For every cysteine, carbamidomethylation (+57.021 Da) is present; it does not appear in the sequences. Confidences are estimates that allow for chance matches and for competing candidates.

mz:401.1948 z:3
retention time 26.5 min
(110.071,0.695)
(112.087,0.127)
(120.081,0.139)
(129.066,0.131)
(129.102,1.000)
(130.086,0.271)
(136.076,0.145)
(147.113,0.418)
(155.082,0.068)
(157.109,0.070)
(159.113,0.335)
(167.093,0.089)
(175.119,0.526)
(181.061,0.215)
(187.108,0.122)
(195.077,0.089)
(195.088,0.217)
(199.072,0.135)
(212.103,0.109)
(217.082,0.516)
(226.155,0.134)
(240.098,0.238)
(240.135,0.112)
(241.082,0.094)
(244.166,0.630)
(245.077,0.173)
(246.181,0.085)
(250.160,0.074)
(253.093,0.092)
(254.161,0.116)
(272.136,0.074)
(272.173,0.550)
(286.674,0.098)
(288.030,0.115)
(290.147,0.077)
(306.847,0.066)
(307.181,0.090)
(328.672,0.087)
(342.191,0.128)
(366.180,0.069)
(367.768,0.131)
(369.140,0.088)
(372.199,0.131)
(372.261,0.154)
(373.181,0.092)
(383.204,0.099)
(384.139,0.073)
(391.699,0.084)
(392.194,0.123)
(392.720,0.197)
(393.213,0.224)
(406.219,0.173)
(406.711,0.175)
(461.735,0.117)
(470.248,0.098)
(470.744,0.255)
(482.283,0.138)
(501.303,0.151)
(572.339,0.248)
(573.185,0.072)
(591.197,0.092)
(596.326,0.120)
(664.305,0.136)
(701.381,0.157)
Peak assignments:
ion	m/z
y1-18	129.102
y1-17	130.086
y1	147.113
a2	217.082
y2-18	226.155
y2	244.166
b2	245.077
y5(2+)	286.674
y6-18(2+)	342.191
y3	372.261
y7-18(2+)	406.219
y7-17(2+)	406.711
y8-18(2+)	470.248
y8-17(2+)	470.744
y4	501.303
y5	572.339
y6	701.381
Candidates:
  DEQQEAEKPK, secure
Modifications: none | Molecular formula: C49H80N14O21 | Calculated monoisotopic mass: 1200.5622 Da | Precursor mass error: +0.3 ppm | Bond coverage: 7 of 9 | Taxon: Dehalobacter restrictus

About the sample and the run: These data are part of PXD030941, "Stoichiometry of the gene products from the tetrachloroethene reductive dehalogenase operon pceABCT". The material is from Dehalobacter restrictus. Protein cleavage by trypsin. Instrument: Orbitrap Exploris 480, HCD.